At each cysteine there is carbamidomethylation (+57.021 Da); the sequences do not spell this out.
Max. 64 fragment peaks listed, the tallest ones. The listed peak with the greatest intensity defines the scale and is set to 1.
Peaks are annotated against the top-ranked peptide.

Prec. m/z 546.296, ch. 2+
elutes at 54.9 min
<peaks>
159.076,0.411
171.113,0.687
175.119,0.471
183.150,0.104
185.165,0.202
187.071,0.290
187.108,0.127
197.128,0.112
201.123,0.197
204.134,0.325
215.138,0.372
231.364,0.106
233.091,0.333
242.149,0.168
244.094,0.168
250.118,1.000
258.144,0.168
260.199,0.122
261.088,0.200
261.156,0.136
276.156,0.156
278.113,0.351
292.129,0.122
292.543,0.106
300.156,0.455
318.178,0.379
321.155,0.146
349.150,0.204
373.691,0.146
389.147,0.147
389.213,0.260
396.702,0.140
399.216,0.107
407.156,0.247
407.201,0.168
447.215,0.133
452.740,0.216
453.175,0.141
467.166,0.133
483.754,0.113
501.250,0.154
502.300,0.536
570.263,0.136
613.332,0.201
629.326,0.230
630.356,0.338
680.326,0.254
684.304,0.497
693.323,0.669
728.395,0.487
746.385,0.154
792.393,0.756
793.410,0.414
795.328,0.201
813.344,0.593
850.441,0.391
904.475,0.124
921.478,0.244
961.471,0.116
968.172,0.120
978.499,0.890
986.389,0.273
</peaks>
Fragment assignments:
978.499 → y10
171.113 → b2
502.300 → y5
850.441 → y8
318.178 → y3
630.356 → y6
204.134 → y2
389.213 → y4
921.478 → y9
349.150 → int. GYQ
613.332 → y6-NH3
242.149 → b3
187.108 → y2-NH3
292.129 → int. AGY
961.471 → y10-NH3
Match: IGAGYQLANGK - 99%
Monoisotopic mass: 1090.5771 Da; Intensity explained: 29%; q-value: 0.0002; Protein: Fructose-1,6-bisphosphate aldolase/phosphatase (fbp, O67659); Measured neutral mass: 1090.577 Da; Order taken from the database: G4-Y5, G10-K11

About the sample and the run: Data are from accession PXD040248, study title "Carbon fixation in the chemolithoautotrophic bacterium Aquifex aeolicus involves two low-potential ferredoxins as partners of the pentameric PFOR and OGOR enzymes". Sampled organism(s): Aquifex aeolicus. Conditions of this sample: strain: VF5; material: cells; medium: SME mineral medium with thiosulfate under H2/CO2; time: late exponential phase; extract: total protein extract (5% SDS), S-Trap digestion. The proteins underwent trypsin digestion. Note that the data were acquired on Q Exactive with HCD fragmentation.